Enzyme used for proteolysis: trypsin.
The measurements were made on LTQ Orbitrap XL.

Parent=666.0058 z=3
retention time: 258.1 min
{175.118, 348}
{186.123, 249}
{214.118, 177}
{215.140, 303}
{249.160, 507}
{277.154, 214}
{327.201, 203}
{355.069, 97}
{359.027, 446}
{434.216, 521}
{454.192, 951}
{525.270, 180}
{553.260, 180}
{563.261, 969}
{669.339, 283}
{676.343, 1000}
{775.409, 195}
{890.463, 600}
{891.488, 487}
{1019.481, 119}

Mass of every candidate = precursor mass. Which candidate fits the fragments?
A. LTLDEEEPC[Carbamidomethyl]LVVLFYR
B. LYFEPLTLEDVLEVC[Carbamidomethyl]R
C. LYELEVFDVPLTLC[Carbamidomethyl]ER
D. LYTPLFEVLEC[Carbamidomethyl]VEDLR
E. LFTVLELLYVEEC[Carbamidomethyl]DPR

(B)
For the b and y ions, the match counts are 2 for A, 8 for B, 2 for C, 2 for D and 1 for E.

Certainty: confident
Assignments: 175.118 is y(1), 215.140 is internal-LT, 249.160 is a(2), 277.154 is b(2), 434.216 is y(3), 525.270 is a(4), 553.260 is b(4), 563.261 is y(4), 669.339 is internal-PLTLED, 676.343 is y(5), 775.409 is y(6), 1019.481 is y(8)